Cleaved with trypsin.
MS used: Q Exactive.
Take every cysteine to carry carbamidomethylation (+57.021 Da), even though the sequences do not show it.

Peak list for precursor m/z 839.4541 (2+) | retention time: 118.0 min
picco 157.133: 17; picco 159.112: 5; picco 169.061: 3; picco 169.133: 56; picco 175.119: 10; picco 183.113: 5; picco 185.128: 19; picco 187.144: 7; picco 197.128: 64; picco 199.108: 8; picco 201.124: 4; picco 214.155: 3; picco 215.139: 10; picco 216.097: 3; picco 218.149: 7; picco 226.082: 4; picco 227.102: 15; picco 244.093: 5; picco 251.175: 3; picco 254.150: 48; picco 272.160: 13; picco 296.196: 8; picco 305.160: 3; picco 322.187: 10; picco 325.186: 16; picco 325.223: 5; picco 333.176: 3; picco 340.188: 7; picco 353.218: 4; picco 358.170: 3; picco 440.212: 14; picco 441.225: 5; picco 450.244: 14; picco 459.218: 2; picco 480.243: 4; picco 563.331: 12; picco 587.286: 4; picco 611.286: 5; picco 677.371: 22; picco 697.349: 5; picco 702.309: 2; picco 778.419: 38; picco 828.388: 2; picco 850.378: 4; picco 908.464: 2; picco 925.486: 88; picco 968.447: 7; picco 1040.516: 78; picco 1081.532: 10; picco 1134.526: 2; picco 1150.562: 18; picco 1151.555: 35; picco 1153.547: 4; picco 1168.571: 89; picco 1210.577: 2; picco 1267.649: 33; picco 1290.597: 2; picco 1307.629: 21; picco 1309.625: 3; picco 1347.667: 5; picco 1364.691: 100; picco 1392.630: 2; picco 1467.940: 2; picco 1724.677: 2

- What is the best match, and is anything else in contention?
  ITVPVQN[Deamidated]FTNLQFR, 0.99

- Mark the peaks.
  - 175.12: y1
- 183.11: internal TV-H2O
- 187.14: a2
- 197.13: b2-H2O
- 201.12: internal TV
- 215.14: b2
- 216.10: internal TN
- 244.09: internal QN[Deamidated]
- 296.20: b3-H2O
- 305.16: y2-NH3
- 322.19: y2
- 325.19: internal PVQ
- 440.21: internal PVQN[Deamidated]
- 450.24: y3
- 563.33: y4
- 677.37: y5
- 778.42: y6
- 908.46: y7-NH3
- 925.49: y7
- 1040.52: y8
- 1150.56: y9-H2O
- 1151.56: y9-NH3
- 1168.57: y9
- 1267.65: y10
- 1347.67: y11-NH3
- 1364.69: y11